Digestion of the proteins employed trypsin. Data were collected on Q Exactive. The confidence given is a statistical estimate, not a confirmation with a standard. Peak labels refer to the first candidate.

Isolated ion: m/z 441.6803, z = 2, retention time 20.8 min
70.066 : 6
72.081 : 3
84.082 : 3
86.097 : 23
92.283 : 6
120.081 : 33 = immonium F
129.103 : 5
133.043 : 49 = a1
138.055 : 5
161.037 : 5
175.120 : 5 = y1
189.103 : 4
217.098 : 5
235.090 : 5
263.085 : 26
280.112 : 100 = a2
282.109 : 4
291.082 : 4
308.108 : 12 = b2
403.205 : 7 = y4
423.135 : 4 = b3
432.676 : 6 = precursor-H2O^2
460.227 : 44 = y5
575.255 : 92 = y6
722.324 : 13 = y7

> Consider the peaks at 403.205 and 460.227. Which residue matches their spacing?
The interval measures 57.022 and matches glycine (G), residue mass 57.021.

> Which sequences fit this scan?
C(cam)FDGGNGR - almost certain

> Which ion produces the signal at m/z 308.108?
m/z 308.108 is due to b2, that is, the first 2 residues (CF), charge 1+.

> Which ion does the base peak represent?
m/z 280.112 is due to a2, that is, the first 2 residues (CF), charge 1+, minus CO.

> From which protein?
Probable serine protease inhibitor (THAPSDRAFT_23814, B8C789, Thalassiosira pseudonana), residues 138 to 145 (other genes whose proteins hold it: 1).

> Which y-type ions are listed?
y1, y4, y5, y6 and y7.